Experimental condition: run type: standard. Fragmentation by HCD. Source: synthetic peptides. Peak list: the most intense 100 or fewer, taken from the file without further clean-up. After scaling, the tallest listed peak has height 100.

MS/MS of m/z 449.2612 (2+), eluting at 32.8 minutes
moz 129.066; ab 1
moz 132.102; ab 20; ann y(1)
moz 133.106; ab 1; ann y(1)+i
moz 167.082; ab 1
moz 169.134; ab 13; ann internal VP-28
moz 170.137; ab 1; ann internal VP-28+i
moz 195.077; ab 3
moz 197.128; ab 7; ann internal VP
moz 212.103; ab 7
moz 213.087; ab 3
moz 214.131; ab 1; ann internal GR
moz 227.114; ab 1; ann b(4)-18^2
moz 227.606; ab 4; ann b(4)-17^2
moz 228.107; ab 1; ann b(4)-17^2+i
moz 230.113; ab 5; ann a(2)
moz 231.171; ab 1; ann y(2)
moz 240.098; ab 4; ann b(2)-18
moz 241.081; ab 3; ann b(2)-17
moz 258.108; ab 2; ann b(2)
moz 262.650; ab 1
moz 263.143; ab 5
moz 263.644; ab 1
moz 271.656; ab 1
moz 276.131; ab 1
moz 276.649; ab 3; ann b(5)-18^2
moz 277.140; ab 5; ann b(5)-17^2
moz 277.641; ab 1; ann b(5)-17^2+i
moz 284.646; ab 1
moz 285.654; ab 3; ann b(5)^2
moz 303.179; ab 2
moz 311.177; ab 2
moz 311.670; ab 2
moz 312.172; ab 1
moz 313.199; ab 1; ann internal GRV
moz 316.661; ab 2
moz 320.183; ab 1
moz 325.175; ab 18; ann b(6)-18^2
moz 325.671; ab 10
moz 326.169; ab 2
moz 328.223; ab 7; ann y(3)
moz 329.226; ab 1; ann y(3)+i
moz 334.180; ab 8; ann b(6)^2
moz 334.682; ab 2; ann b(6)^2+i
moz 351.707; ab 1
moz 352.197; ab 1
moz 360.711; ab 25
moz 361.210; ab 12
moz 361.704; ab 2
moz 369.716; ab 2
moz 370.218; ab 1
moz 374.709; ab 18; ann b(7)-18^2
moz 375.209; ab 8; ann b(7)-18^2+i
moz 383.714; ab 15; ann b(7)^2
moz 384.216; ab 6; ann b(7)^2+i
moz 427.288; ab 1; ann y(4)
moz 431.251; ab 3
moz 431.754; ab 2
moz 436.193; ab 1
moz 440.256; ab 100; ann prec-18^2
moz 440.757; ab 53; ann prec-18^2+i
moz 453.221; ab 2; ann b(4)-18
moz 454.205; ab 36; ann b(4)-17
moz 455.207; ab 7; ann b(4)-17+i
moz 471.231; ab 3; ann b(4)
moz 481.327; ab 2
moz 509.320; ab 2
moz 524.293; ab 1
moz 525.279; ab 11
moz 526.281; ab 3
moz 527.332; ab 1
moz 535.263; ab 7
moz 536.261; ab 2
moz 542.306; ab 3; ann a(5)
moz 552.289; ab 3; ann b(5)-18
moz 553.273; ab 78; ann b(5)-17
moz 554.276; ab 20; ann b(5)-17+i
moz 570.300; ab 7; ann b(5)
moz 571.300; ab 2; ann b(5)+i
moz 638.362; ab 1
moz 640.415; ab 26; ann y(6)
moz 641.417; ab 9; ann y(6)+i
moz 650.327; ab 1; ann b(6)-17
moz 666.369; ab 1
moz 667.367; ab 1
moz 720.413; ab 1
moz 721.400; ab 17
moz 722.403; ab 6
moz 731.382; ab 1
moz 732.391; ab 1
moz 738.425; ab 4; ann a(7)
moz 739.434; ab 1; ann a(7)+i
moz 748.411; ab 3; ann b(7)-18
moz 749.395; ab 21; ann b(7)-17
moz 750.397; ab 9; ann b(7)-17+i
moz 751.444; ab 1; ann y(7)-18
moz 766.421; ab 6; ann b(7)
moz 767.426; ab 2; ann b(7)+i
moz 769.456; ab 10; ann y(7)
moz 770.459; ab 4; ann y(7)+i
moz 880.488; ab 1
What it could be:
- QEGRVPVL - 0.99
PTMs: none
Monoisotopic mass: 896.5080 Da
Backbone bonds with an ion: 6 of 7
Observed mass: 896.508 Da
Residues whose order the peaks leave open: G3-R4